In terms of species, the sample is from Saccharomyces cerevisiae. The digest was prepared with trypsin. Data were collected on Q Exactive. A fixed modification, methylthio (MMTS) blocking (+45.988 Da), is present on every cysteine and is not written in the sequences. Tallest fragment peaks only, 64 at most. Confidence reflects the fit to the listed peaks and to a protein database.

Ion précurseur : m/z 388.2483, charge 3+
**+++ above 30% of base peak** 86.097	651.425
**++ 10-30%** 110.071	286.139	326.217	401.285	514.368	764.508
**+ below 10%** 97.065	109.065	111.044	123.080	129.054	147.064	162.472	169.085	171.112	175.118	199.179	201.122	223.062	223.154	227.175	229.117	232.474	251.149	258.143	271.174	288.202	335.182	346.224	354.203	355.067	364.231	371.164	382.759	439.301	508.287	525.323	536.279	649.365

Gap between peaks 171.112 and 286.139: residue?
The peaks are 115.027 apart, matching aspartate (D) with residue mass 115.027.

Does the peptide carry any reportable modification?
No, there is none to report.

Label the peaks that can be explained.
y1 +R 175.12
y2 +L 288.20
y3 +I 401.29
y4 +I 514.37
y5 +H 651.43
y5++ 326.22
y6 +L 764.51
y6++ 382.76
y7++ +I 439.30
y9++ +GD 525.32
b2 +LG 171.11
b3 +D 286.14
b6 +ILH 649.37
y2-NH3 271.17
a3 258.14
int. IL-CO 199.18
int. DI-CO 201.12
int. LH-CO 223.15
int. IL 227.18
int. DI 229.12
int. LH 251.15
int. ILH 364.23
imm L/I 86.10
imm H 110.07

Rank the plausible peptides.
LGDILHIILR
Posterior probability: 99%
Could also be: -

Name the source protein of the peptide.
Y' element ATP-dependent helicase YJL225C (YJL225C, P40889), residues 261 to 270 (other genes whose proteins hold it: 7).

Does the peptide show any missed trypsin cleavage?
The peptide contains none.